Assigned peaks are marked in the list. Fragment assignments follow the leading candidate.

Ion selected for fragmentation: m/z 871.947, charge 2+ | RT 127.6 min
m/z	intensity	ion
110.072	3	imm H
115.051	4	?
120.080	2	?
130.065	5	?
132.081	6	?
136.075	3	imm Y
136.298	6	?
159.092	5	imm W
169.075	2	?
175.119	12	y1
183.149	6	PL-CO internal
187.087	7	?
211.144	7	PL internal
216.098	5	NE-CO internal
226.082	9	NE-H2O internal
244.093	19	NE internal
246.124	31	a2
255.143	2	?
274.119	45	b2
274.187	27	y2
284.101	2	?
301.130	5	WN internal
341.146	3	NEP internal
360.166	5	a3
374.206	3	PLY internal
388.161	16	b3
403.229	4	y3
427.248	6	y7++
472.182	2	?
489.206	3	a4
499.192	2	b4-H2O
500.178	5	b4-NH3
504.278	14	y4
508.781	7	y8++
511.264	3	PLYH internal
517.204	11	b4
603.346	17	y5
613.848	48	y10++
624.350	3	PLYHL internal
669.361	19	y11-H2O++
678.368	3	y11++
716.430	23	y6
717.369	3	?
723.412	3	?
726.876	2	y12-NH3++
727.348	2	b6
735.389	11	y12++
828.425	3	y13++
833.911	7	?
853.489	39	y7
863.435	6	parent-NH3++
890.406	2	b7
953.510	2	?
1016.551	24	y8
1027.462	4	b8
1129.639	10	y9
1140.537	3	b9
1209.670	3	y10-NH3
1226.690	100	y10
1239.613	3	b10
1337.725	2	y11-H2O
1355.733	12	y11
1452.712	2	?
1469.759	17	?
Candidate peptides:
  SWNEPLYHLVTEVR (0.99)
Theoretical neutral mass: 1741.8788 Da; Intensity explained: 89%; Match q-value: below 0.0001; Organism: Homo sapiens; Precursor neutral mass: 1741.879 Da; Residues whose order the peaks leave open: none

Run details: The sample was taken from Homo sapiens. The sample: material: tumor tissue; clinical group: adamantinomatous craniopharyngioma. The digestion used trypsin. The fragmentation method was HCD, and the measurements were made on Q Exactive Plus.